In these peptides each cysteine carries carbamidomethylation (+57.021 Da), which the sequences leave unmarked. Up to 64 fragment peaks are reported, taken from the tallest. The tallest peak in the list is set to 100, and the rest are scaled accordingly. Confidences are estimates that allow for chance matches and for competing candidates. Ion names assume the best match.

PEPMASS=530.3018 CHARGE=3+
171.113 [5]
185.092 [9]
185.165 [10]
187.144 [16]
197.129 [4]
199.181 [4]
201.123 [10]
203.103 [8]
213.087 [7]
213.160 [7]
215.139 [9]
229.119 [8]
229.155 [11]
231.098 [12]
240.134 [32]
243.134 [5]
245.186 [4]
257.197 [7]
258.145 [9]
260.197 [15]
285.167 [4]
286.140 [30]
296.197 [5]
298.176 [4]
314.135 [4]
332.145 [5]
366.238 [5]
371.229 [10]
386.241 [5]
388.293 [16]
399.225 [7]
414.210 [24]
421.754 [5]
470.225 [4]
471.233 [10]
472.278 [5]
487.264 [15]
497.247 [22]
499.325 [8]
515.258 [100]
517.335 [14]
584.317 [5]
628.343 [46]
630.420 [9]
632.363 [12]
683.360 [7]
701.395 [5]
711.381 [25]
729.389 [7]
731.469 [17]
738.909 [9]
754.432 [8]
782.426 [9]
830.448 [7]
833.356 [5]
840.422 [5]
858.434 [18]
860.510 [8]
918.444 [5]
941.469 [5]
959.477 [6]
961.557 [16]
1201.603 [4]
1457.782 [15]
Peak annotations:
ion	m/z
b5	515.258
b6	628.343
internal EK-H2O	240.134
b7-H2O	711.381
b4	414.210
b5-H2O	497.247
b8	858.434
y6	731.469
y8	961.557
internal TI-CO	187.144
y3	388.293
y2	260.197
a5	487.264
y4	517.335
internal ET	231.098
internal IEK	371.229
internal TI	215.139
internal EK	258.145
y5	630.420
internal ET-CO	203.103
y4-H2O	499.325
y7	860.510
b7	729.389
internal KK	257.197
internal ET-H2O	213.087
b9	959.477
internal TET	332.145
y7-H2O 2+	421.754
internal IE	243.134
b8-H2O	840.422
y8-H2O 2+	472.278
internal EKK	386.241
y6 2+	366.238
a7	701.395
b9-H2O	941.469
internal TET-H2O	314.135
b11	1201.603
b3	285.167
internal TI-H2O	197.129
Likeliest peptide: RGAETITETIEKKL (confidence 99%)
Mods: none
Molecular formula: C68H121N19O24
Calculated monoisotopic mass: 1587.8832 Da
Explained intensity: 72%
Bond coverage: 10 of 13
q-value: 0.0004
Protein: Probable NADH dehydrogenase [ubiquinone] flavoprotein 2, mitochondrial (nduv-2, Q20719)
Measured neutral mass: 1587.884 Da

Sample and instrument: The analysed material came from Caenorhabditis elegans. Conditions of this sample: strain: syp-4::ha(ie29); gfp::cosa-1(meIs8); genotype: HA-tagged SYP-4, GFP-tagged COSA-1; material: meiotic nuclei from germline; time: young adult (48 hours after L1); medium: peptone-enriched nematode growth medium with E. coli OP50; treatment: bait: anti-HA antibody (SYP-4::HA); extract: anti-HA immunoprecipitation, in-gel digestion. Proteins were cut into peptides with chymotrypsin.